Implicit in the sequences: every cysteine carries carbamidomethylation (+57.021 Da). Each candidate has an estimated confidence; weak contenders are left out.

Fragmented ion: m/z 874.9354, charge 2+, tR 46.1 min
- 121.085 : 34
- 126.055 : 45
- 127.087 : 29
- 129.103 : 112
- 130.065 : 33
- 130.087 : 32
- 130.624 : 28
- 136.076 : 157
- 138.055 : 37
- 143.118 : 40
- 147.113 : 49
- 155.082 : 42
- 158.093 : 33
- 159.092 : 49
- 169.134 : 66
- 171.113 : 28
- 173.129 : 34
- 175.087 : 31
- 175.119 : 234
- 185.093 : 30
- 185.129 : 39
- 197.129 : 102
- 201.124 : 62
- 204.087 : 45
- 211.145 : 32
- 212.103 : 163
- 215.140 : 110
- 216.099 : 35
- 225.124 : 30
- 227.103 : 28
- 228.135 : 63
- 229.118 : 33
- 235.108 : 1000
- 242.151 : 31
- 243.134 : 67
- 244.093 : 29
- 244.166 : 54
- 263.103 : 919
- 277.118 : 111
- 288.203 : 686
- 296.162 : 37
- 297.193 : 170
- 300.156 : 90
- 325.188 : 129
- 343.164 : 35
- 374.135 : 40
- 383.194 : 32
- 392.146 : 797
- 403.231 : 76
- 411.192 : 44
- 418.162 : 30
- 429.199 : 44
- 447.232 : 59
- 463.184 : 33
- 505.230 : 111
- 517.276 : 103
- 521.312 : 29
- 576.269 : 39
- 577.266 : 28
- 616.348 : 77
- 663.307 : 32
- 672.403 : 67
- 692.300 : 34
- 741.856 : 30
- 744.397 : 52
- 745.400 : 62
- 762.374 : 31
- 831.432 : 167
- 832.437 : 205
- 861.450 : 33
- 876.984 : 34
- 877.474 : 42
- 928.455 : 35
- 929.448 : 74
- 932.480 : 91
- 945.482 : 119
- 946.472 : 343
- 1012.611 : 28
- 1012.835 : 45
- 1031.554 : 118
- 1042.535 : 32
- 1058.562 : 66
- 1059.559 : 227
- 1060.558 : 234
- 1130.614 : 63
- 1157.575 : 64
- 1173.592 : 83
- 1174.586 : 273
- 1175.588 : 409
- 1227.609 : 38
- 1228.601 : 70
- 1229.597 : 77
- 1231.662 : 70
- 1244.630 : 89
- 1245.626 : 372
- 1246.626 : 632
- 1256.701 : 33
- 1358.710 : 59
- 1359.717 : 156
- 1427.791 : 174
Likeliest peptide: DFEIADLNSQVNDLR
Confidence: near certain, 99%
PTMs: none; Theoretical neutral mass: 1747.8377 Da; Precursor error: +10.6 ppm; Matched intensity: 47%; Bonds covered: 13 of 14; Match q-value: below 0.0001; Source protein: Troponin I (TpnI, A0A7D5K2L1); Location: 121-135; Order taken from the database: D1-F2
Annotation: y1-NH3 at 158.093; y1 at 175.119; int. IA at 185.129; int. DL-CO at 201.124; int. EI-CO at 215.140; int. SQ at 216.099; int. EI-H2O at 225.124; int. LN at 228.135; int. DL at 229.118; a2 at 235.108; int. EI at 243.134; b2 at 263.103; int. FE at 277.118; y2 at 288.203; int. IAD at 300.156; int. DLN at 343.164; b3-H2O at 374.135; b3 at 392.146; y3 at 403.231; int. EIAD at 429.199; b4 at 505.230; y4 at 517.276; b5 at 576.269; y5 at 616.348; y6 at 744.397; y7 at 831.432; y8-NH3 at 928.455; y8 at 945.482; y9 at 1058.562; y10 at 1173.592; y11-NH3 at 1227.609; y11 at 1244.630

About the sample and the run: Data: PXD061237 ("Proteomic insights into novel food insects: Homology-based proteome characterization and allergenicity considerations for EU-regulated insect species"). Conditions of this sample: material: dried whole insect powder. Cleavage enzyme: trypsin. Note that the instrument was Q Exactive HF.